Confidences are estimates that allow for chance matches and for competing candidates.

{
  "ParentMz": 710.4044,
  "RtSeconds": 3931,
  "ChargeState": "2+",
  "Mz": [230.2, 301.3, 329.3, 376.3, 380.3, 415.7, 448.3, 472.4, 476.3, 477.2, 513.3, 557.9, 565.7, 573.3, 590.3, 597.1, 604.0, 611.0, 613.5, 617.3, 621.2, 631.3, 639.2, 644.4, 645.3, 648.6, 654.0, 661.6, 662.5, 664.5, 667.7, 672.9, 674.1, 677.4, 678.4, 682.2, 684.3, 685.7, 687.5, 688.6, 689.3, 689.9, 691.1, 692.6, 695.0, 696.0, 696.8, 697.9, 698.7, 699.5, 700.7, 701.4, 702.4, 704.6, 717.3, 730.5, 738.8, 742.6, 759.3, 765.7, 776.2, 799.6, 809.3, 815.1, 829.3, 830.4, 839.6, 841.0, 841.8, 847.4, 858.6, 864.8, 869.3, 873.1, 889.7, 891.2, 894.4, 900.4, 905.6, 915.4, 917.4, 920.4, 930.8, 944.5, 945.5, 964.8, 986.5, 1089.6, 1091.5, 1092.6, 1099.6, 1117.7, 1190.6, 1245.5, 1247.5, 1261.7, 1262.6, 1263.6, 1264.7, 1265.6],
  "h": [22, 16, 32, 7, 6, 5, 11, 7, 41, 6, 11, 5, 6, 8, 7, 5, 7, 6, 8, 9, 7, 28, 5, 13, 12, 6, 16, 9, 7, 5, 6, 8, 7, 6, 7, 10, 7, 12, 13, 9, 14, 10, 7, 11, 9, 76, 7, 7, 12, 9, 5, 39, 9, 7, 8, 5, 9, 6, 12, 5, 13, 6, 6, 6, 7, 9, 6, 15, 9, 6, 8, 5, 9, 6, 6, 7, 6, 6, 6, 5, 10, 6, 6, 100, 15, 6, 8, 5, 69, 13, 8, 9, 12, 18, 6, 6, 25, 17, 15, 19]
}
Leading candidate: [TMT6plex]-VFPWASSLQR
Assignment confidence: high, 99%
Elemental formula: C64[13C]4H103N16[15N]O16; Matched intensity: 38%; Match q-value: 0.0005; Organism: Mus musculus; Observed mass: 1418.794 Da; Order not shown by the fragments: S7-L8
Peaks accounted for:
  301.3 a1
  329.3 b1
  448.3 a2
  476.3 b2
  477.2 b2 M+1
  573.3 b3
  590.3 y5
  644.4 y6-NH3
  661.6 y6
  701.4 prec-H2O++
  759.3 b4
  830.4 b5
  847.4 y7
  917.4 b6
  944.5 y8
  945.5 y8 M+1
  986.5 b7-H2O
  1091.5 y9
  1092.6 y9 M+1
  1099.6 b8-H2O
  1117.7 b8
  1245.5 b9

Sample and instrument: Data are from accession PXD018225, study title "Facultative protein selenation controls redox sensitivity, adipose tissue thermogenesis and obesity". Source organism: Mus musculus. Cleavage enzyme: trypsin. Measured on LTQ Orbitrap Velos (CID). Fragment m/z values are accurate only to about 0.5.